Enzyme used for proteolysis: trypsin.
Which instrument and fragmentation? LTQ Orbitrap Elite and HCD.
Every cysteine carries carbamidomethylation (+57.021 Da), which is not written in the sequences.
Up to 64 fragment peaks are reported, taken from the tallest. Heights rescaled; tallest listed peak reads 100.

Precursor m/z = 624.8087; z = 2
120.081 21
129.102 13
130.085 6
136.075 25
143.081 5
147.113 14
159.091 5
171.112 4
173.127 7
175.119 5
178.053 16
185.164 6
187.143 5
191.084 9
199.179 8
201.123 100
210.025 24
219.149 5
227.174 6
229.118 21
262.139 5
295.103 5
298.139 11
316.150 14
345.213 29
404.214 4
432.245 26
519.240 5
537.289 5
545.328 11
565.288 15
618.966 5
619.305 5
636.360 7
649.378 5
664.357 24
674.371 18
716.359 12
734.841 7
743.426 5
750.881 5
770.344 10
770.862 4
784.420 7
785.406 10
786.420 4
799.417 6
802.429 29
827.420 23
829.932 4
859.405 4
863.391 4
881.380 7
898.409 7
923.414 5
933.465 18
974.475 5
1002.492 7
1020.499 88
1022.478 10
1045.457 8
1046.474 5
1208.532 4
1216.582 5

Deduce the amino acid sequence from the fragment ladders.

With m/z 624.8087 and charge 2+, the precursor has a neutral mass of 1247.603 Da.

The y-ion series, read from the C-terminus, with a start of 19.018 (water plus a proton):
y1 147.113: +128.095 = K
y3 345.213: +198.100 = a gap, perhaps P + T
y4 432.245: +87.032 = S
y5 545.328: +113.083 = L/I
y6 674.371: +129.043 = E
y7 802.429: +128.058 = Q
y8 933.465: +131.036 = M
y9 1020.499: +87.034 = S
The whole peptide (MH+) lies 228.11 above the last y ion, matching a gap, perhaps D + L/I, or E + V, or M + P

b ladder (N-terminus first), start = proton (1.007):
b2 229.118: +228.111 = a gap, perhaps D + L/I, or E + V, or M + P
b3 316.150: +87.032 = S

So far the sequence reads <228.111>SMQELS<198.100>K, with masses in place of the unread parts. L stands for leucine or isoleucine, which have the same mass.

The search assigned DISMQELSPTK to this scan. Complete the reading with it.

- DI: calculated 228.111, observed 228.111
- PT: calculated 198.100, observed 198.100
Calculated mass 1247.607 Da; observed 1247.603 Da.

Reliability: 0.99
Ions assigned: 129.102 [y1-H2O], 130.085 [y1-NH3], 147.113 [y1], 201.123 [a2], 229.118 [b2], 298.139 [b3-H2O], 316.150 [b3], 345.213 [y3], 432.245 [y4], 545.328 [y5], 674.371 [y6], 784.420 [y7-H2O], 785.406 [y7-NH3], 802.429 [y7], 933.465 [y8], 1002.492 [y9-H2O], 1020.499 [y9]